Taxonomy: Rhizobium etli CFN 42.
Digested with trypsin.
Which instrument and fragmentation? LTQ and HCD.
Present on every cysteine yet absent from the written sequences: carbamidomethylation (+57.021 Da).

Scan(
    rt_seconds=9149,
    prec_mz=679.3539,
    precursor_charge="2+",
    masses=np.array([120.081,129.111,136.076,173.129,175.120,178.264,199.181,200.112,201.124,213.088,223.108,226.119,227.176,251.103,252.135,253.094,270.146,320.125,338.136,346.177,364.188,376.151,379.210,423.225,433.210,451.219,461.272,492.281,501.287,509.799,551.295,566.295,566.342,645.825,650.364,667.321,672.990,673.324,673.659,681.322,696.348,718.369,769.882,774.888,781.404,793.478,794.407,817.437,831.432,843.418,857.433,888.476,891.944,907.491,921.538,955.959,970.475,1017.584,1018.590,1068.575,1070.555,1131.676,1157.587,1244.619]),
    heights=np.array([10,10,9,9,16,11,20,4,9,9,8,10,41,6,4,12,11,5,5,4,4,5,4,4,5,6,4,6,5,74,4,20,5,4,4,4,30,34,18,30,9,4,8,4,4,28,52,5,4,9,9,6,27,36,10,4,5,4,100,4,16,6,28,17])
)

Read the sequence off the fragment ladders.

The precursor appears at m/z 679.3539 with charge 2+; its neutral mass is 1356.693 Da.

y ladder (C-terminus first), start = water + proton (19.018):
y1 175.120: +156.102 = R
y? 566.295: +391.175 = residues left unassigned
y? 681.322: +115.027 = D
y? 794.407: +113.085 = L/I
y? 907.491: +113.084 = L/I
y? 1070.555: +163.064 = Y
y? 1157.587: +87.032 = S
y? 1244.619: +87.032 = S
MH+ minus the last y ion: 113.08 = L/I

For the b series, read from the N-terminus and start from a proton (1.007):
b2 201.124: +200.117 = a gap (could be L/I + S, or T + V, in either order)
b4 451.219: +250.095 = a gap (could be S + Y, in either order)

Combined: LSSYLLD[391.175 Da]R. These steps give only the mass of each gap. Any L could be I.

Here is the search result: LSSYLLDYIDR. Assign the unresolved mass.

391.175: YID, 391.174 by calculation
Whole peptide: calculated 1356.693 Da, measured 1356.693.

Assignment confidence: high
Peak labels:
mz,ion
136.08,imm(Y)
173.13,a2
175.12,y1
201.12,b2
270.15,b3-H2O
320.13,SSY-H2O internal
338.14,SSY internal
346.18,SYL-H2O internal
364.19,SYL internal
423.23,a4
433.21,b4-H2O
451.22,b4
566.30,y4
681.32,y5
794.41,y6
907.49,y7
1070.56,y8
1157.59,y9
1244.62,y10